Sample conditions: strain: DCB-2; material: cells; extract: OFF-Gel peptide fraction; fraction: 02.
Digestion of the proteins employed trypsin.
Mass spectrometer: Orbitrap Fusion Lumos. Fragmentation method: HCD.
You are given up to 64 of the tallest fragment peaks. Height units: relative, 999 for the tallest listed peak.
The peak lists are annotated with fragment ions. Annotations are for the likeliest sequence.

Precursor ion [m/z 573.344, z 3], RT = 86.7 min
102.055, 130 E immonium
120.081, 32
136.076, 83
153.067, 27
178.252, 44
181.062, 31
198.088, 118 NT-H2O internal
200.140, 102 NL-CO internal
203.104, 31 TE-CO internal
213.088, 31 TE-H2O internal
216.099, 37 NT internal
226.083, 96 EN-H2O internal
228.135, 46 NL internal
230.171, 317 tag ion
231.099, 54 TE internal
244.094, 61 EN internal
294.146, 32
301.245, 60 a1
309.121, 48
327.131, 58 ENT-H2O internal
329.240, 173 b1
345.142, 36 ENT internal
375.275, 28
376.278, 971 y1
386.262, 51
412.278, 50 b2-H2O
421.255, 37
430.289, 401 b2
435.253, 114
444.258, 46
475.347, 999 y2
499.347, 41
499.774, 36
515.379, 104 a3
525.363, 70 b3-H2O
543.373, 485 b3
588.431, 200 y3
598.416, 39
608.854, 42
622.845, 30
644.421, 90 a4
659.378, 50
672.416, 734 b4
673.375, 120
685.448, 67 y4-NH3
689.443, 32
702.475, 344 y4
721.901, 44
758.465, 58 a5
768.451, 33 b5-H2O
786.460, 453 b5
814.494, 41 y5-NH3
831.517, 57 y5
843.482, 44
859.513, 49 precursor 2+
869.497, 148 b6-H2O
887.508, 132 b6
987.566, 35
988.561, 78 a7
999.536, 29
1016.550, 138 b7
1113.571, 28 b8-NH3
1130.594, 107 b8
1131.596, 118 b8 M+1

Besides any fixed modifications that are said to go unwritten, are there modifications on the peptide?
Yes; a TMT 6/10/11-plex tag on the N-terminus and a TMT 6/10/11-plex tag on K11.

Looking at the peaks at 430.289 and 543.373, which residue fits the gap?
Between the peaks lies a gap of 113.084, matching leucine or isoleucine (L/I), for which the residue mass is 113.084.

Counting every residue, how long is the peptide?
11 residues.

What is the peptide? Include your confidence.
(+229.16)-VTIENTENLVK(+229.16)
Posterior probability: 99%
Competing matches: n/a

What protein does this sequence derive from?
Efflux transporter, RND family, MFP subunit (Dhaf_4521, B8FWM4), residues 278 to 288.

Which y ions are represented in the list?
y1, y2, y3, y4 and y5.